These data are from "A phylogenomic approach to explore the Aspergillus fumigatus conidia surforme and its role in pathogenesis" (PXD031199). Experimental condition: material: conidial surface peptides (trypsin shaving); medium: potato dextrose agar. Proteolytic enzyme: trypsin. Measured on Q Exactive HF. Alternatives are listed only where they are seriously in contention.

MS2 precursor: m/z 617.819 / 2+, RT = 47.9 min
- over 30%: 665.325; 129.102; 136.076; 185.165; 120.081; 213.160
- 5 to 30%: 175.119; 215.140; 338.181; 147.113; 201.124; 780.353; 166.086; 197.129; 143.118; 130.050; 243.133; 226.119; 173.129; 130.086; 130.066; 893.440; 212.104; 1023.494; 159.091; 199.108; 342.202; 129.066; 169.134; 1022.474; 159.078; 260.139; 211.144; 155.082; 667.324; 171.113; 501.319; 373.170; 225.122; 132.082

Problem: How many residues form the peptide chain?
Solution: 10 amino acid residues.

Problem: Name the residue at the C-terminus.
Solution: R = arginine.

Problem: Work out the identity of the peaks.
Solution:
175.12: y1 +R
338.18: y2 +Y
665.33: y5 +PTE
780.35: y6 +D
893.44: y7 +I
1022.47: y8 +E
213.16: b2 +VL
342.20: b3 +E
185.17: a2
171.11: internal PT-CO
199.11: internal PT
215.14: internal LE-CO
225.12: internal LE-H2O
243.13: internal LE
136.08: Y immonium

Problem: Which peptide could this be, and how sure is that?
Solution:
1. VLEIDPTEYR [0.99]